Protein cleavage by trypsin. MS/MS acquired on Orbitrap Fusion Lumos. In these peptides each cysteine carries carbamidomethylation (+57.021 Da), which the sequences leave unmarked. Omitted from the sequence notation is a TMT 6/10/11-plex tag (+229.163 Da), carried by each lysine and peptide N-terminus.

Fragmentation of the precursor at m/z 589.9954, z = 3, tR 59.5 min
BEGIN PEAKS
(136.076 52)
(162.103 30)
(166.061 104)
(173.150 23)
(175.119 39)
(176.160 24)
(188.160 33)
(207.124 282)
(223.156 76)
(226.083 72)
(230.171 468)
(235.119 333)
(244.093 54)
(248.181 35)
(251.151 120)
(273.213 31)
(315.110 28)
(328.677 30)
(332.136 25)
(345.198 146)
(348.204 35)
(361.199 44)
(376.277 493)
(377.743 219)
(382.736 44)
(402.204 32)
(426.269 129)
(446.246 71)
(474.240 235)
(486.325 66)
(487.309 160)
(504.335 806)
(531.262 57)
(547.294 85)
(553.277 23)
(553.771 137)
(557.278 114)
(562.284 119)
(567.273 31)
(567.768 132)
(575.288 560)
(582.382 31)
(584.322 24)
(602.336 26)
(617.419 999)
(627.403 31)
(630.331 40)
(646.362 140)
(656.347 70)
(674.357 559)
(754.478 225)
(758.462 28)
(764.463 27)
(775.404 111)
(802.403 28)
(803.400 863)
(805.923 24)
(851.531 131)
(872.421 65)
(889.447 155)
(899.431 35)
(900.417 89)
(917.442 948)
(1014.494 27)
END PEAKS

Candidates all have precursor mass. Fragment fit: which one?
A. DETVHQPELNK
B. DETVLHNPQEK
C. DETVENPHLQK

C; DETVENPHLQK.

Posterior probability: 99%
Explained peaks: 617.419 (y3+), 917.442 (b6+), 803.400 (b5+), 504.335 (y2+), 575.288 (b3+), 674.357 (b4+), 376.277 (y1+), 230.171 (intact tag), 235.119 (internal PH), 207.124 (internal PH-CO), 474.240 (b2+), 754.478 (y4+), 377.743 (y4++), 487.309 (y2-NH3+), 889.447 (a6+), 345.198 (b1+), 646.362 (a4+), 567.768 (b8-NH3++), 851.531 (y5+), 426.269 (y5++), 251.151 (internal HL), 557.278 (b3-H2O+), 775.404 (a5+), 900.417 (b6-NH3+), 547.294 (a3+), 223.156 (internal HL-CO), 226.083 (internal EN-H2O), 446.246 (a2+), 656.347 (b4-H2O+), 486.325 (y2-H2O+), 244.093 (internal EN), 348.204 (internal PHL), 899.431 (b6-H2O+), 567.273 (b8-H2O++), 1014.494 (b7+), 584.322 (parent-NH3+++)